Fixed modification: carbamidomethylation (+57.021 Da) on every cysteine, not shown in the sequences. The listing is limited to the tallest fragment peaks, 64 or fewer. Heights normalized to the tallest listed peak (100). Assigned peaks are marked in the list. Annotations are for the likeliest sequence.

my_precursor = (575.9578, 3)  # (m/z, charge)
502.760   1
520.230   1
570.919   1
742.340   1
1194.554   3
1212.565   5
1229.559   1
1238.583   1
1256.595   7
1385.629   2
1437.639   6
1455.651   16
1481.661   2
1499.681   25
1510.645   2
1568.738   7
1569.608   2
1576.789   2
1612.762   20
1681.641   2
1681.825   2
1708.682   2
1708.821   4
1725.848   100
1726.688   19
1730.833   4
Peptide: no confident match
Neutral mass: 1724.852 Da

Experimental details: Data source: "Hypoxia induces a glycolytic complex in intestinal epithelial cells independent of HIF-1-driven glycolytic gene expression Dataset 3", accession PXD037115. Material from Homo sapiens was analysed. Sample conditions: strain: Caco-2; material: cells. The peptides come from proteins digested with trypsin. The instrument was Q Exactive. Processing: isotope clusters collapsed and converted to charge 1; other peaks left as measured.